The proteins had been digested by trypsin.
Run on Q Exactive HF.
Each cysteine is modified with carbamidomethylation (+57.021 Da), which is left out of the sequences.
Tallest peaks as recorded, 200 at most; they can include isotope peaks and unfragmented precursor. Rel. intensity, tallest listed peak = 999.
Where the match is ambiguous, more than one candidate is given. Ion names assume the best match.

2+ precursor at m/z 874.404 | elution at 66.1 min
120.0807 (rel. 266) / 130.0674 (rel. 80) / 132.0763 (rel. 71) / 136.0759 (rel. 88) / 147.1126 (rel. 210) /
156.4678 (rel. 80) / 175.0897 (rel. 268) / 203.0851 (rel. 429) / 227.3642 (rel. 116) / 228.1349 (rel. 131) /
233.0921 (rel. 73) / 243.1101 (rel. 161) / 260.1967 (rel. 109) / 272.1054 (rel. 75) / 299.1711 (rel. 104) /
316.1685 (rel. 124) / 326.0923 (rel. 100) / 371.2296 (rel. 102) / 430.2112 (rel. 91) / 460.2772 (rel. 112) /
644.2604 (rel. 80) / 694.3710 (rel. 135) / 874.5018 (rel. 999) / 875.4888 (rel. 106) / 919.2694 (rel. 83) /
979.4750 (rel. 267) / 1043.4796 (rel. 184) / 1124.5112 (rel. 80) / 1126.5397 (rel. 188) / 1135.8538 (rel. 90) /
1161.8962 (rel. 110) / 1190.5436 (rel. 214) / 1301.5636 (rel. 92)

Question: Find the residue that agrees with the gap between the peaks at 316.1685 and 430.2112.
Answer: The difference is 114.0427, which corresponds to asparagine (N), residue mass 114.0429.

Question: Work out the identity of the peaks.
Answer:
m/z 147.1126: y1 +K
m/z 260.1967: y2 +I
m/z 460.2772: y4 +AE
m/z 694.3710: y6 +SF
m/z 1043.4796: y9 +SDM[+15.9949]
m/z 1190.5436: y10 +F
m/z 203.0851: b2 +MA
m/z 316.1685: b3 +L
m/z 430.2112: b4 +N
m/z 371.2296: y3-18
m/z 979.4750: y9-64
m/z 1126.5397: y10-64
m/z 1301.5636: y11-17
m/z 175.0897: a2
m/z 228.1349: internal LN
m/z 243.1101: internal NQ
m/z 299.1711: internal ALN
m/z 120.0807: Imm-F

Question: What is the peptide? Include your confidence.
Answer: MALNQFSDM[+15.9949]SFAEIK
Confidence in the match: 0.99

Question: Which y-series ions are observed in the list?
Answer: y1, y2, y4, y6, y9 and y10.